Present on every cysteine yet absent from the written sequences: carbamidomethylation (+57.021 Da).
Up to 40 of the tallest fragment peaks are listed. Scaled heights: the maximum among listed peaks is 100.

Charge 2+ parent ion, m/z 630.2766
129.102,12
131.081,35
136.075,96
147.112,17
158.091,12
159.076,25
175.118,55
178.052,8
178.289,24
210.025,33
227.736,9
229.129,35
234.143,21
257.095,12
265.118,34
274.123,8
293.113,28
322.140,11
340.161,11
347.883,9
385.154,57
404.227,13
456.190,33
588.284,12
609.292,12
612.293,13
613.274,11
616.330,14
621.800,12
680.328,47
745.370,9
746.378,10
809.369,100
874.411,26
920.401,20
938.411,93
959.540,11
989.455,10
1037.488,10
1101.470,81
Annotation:
y1 147.11
y2 234.14
y5 609.29
y6 680.33
y7 809.37
y8 938.41
y9 1101.47
b2 159.08
b3 322.14
y1-H2O 129.10
y6-CH4SO 616.33
y7-CH4SO 745.37
y8-CH4SO 874.41
y8-H2O 920.40
a2 131.08
internal YQ[Deamidated]-CO 265.12
internal YQ[Deamidated] 293.11
imm Y 136.08
ID: SAYQ[Deamidated]EAM[Oxidation]DISK
Confidence: almost certain, 99%
Elemental formula: C52H82N12O22S
Monoisotopic mass: 1258.5387 Da
Precursor mass error: -0.1 ppm
Cleavages seen: 7 of 10
Protein: 14-3-3 protein sigma (Sfn, O70456)
Organism: Mus musculus
Precursor neutral mass: 1258.539 Da
Order taken from the database: S1-A2, M7-I9

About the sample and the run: Biological source: Mus musculus. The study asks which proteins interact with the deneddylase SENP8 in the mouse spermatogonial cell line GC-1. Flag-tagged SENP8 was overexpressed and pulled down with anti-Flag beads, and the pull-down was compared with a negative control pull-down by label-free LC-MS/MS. Sample details: strain: GC-1 spermatogonial cell line; material: cell lysate; extract: anti-Flag immunoprecipitation, in-gel digest. The peptides result from digestion with trypsin. Acquired on Orbitrap Fusion Lumos. Charge deconvolution was applied to those fragments whose charge was readable.